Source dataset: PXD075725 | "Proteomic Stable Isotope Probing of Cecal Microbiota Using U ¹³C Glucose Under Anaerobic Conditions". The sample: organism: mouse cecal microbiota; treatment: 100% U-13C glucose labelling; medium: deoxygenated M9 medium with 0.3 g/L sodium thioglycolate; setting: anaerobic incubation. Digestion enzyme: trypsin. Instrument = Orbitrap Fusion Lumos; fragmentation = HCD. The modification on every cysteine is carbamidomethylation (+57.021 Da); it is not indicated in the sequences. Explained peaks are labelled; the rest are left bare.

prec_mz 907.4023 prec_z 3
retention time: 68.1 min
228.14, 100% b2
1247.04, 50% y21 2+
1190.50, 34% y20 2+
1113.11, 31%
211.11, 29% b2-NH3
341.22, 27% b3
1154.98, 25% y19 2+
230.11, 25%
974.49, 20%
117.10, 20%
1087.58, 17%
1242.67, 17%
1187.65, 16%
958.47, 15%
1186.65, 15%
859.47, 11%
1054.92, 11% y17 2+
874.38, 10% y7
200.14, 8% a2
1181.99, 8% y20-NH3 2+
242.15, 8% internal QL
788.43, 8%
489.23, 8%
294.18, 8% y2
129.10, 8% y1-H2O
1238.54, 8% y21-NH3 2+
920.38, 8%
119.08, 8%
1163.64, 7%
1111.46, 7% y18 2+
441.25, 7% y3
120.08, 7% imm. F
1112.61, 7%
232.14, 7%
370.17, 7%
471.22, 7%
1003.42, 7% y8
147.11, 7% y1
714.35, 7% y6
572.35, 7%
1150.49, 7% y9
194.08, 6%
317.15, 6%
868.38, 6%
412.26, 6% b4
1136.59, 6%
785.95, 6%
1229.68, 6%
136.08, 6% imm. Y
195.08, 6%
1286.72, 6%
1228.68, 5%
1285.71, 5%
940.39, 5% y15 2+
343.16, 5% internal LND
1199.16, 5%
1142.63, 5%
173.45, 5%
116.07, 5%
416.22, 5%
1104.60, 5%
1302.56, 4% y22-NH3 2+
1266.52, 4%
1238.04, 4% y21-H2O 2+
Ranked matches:
1. VQLASLNDGHYEQDFECGSEFFK (confidence 0.99)
Mods: only the fixed ones
Calculated mass: 2719.1860 Da
Matched intensity: 54%
Cleavages seen: 13 of 22
Order not fixed by the main ion series: V1-Q2, N7-D8, G9-D14, G18-E20